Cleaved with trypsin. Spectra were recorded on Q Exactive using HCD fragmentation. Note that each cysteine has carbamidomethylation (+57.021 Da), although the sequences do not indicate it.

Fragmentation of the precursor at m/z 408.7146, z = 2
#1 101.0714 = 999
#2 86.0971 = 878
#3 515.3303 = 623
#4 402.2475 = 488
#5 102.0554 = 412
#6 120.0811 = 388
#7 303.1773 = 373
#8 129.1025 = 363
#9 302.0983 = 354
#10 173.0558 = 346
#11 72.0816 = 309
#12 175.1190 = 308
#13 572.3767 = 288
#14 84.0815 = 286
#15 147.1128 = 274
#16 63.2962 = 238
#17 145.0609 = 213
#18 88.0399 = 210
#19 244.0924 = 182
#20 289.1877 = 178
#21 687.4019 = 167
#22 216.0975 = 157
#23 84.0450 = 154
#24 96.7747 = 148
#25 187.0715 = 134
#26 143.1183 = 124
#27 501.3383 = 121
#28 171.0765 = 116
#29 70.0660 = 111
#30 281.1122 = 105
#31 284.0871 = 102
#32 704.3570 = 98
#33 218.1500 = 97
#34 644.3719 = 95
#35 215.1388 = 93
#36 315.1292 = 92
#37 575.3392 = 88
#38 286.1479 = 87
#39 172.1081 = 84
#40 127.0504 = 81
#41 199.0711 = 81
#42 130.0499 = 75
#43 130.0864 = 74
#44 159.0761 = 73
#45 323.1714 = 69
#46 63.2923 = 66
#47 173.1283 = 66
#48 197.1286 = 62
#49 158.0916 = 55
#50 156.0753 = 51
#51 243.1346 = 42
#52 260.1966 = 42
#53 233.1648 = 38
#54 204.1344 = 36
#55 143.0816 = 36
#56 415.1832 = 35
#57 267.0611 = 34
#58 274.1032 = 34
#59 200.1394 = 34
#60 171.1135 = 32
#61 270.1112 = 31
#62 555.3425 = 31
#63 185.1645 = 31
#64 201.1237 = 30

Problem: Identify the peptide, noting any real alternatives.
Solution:
  DGELVQR [very high, 99%]

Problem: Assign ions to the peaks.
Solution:
- y1, 175.1190
- y2, 303.1773
- y3, 402.2475
- y4, 515.3303
- y5, 644.3719
- b2, 173.0558
- b3, 302.0983
- b4, 415.1832
- y1-NH3, 158.0916
- y2-NH3, 286.1479
- b3-H2O, 284.0871
- a1, 88.0399
- a2, 145.0609
- a3, 274.1032
- int. GE-CO, 159.0761
- int. GE, 187.0715
- int. EL-CO, 215.1388
- int. EL, 243.1346
- immonium V, 72.0816
- immonium E-H2O, 84.0450
- immonium L/I, 86.0971
- immonium Q, 101.0714
- immonium E, 102.0554

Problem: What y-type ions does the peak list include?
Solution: y1, y2, y3, y4 and y5.